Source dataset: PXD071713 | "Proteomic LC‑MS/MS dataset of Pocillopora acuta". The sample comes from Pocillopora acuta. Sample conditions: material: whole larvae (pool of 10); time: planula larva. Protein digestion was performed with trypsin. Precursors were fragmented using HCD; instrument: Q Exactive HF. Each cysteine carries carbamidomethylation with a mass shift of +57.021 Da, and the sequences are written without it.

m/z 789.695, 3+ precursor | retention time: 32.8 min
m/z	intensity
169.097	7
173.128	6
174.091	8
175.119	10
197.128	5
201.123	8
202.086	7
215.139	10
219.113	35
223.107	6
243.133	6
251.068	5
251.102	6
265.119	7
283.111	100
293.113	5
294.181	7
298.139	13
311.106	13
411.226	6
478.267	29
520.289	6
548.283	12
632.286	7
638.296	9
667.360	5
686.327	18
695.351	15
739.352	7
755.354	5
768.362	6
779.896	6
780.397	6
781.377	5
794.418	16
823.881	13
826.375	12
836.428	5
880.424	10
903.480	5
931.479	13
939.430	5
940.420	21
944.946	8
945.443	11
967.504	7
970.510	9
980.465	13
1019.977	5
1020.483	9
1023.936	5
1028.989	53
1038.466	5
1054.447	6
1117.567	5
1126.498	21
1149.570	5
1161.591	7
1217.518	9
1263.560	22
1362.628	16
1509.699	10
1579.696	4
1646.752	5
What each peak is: [(294.181, "y2 +FK"), (478.267, "y4 +PS"), (638.296, "y5 +C"), (739.352, "y6 +T"), (826.375, "y7 +S"), (940.420, "y8 +N"), (1126.498, "y9 +W"), (1263.560, "y10 +H"), (632.286, "y10^2"), (1362.628, "y11 +V"), (1509.699, "y12 +F"), (755.354, "y12^2"), (1646.752, "y13 +H"), (823.881, "y13^2"), (880.424, "y14^2 +L"), (944.946, "y15^2 +E"), (980.465, "y16^2 +A"), (1028.989, "y17^2 +P"), (686.327, "y17^3"), (311.106, "b2 +M(ox)Y"), (1019.977, "y17-H2O^2"), (1020.483, "y17-NH3^2"), (283.111, "a2"), (768.362, "p-CH4SO^3"), (169.097, "int PA"), (215.139, "int EL-CO"), (243.133, "int EL"), (298.139, "int PAE"), (411.226, "int PAEL"), (548.283, "int PAELH"), (695.351, "int PAELHF"), (945.443, "y15^2 isotope")]
Interpretation: M(ox)YPAELHFVHWNSTCPSFK
Reliability: 0.99
Calculated monoisotopic mass: 2366.0612 Da
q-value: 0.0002
Observed mass: 2366.063 Da